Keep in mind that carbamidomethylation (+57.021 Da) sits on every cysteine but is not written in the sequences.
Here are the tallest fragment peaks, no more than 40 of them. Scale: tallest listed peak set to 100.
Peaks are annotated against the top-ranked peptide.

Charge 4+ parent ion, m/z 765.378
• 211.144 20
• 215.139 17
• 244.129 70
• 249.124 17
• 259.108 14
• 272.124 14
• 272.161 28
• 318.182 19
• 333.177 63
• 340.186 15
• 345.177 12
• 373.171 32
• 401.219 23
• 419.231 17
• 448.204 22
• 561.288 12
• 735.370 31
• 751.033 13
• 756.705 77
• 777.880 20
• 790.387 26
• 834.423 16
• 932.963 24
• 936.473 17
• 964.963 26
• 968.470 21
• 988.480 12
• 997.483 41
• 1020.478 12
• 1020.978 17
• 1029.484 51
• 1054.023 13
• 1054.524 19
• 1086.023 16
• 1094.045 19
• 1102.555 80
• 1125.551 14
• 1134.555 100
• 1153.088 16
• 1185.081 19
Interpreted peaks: 333.177 (y(3) +GEK), 448.204 (y(4) +D), 561.288 (y(5) +I), 777.880 (y(13)²⁺), 834.423 (y(14)²⁺ +L), 964.963 (y(16)²⁺ +NM[Oxidation]), 1029.484 (y(17)²⁺ +E), 1086.023 (y(18)²⁺ +I), 1134.555 (y(19)²⁺ +P), 756.705 (y(19)³⁺), 244.129 (b(3) +TAA), 373.171 (b(4) +E), 1185.081 (b(21)²⁺), 790.387 (b(21)³⁺), 932.963 (y(16)-CH4SO²⁺), 997.483 (y(17)-CH4SO²⁺), 1020.478 (y(17)-H2O²⁺), 1020.978 (y(17)-NH3²⁺), 1054.023 (y(18)-CH4SO²⁺), 1102.555 (y(19)-CH4SO²⁺), 1125.551 (y(19)-H2O²⁺), 345.177 (a(4)), 211.144 (internal PI), 215.139 (internal LT), 272.124 (internal AAE), 272.161 (internal GLT), 318.182 (internal FGL), 340.186 (internal PIE), 419.231 (internal FGLT), 1054.524 (y(18)-CH4SO²⁺ 13C)
Candidates:
- TAAEFGLTPIENM[Oxidation]LSHQLERNEIDGEK (prob. 90%)
Elemental formula: C130H208N36O47S; Intensity explained: 83%; Source protein: Peptidase M24 domain-containing protein (CELE_W08E12.7, Q9N5B3); Position in protein: 184-210; Residues whose order the peaks leave open: T1-A3, F5-T8, N12-M13, S15-N21, G25-K27

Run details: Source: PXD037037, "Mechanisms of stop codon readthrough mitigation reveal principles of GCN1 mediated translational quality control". Species listed for the study: Caenorhabditis elegans and Homo sapiens. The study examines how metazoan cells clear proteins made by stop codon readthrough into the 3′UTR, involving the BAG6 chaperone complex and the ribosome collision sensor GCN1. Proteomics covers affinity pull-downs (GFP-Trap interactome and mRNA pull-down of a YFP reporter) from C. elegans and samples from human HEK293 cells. Protein digestion was performed with trypsin. The instrument was Q Exactive HF, and the fragmentation method was HCD.